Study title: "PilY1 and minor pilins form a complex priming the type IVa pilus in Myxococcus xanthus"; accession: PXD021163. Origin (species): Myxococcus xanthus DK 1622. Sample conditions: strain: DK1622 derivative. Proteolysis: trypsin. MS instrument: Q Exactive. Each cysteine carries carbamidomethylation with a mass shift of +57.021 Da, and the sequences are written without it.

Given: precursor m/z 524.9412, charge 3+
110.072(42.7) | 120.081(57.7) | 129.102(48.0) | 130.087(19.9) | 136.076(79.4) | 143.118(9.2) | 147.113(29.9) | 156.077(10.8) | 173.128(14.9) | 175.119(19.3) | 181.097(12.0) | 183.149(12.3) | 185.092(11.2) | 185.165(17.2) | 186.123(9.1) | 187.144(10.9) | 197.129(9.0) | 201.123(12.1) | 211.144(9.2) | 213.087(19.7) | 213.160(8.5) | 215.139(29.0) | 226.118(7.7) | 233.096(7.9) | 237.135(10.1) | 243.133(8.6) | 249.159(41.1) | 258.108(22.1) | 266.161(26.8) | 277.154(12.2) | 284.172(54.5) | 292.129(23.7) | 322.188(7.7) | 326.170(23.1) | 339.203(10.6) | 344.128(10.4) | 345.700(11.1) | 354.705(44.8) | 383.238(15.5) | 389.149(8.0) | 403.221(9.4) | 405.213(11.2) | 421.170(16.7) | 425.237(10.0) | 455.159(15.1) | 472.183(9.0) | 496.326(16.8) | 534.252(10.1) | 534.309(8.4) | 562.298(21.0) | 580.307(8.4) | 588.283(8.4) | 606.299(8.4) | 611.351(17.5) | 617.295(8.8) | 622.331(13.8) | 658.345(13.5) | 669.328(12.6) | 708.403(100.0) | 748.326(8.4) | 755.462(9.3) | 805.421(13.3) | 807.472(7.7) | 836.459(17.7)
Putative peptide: IYQEMTVPDIVHK (prob. 99%)
Modified residues: none
Monoisotopic mass: 1571.8018 Da
Error: +0.0 ppm
Share of listed intensity explained: 69%
Bonds covered: 10 of 12
Source protein: Rhs element Vgr family protein (MXAN_4800, Q1D312)
Residues: 119-131
Observed mass: 1571.802 Da
Order not shown by the fragments: I1-Y2, M5-T6
Peaks accounted for: 147.113 y1, 284.172 y2, 383.238 y3, 496.326 y4, 611.351 y5, 708.403 y6, 354.705 y6^2+, 807.472 y7, 277.154 b2, 405.213 b3, 534.252 b4, 129.102 y1-H2O, 130.087 y1-NH3, 266.161 y2-H2O, 345.700 y6-H2O^2+, 748.326 b6-H2O, 249.159 a2, 173.128 internal TV-CO, 185.092 internal PD-CO, 185.165 internal IV-CO, 197.129 internal VP, 201.123 internal TV, 213.087 internal PD, 213.160 internal IV, 233.096 internal MT, 237.135 internal VH, 258.108 internal QE, 292.129 internal YQ, 326.170 internal PDI, 389.149 internal QEM, 421.170 internal YQE, 425.237 internal VPDI, 562.298 internal PDIVH, 110.072 imm H, 136.076 imm Y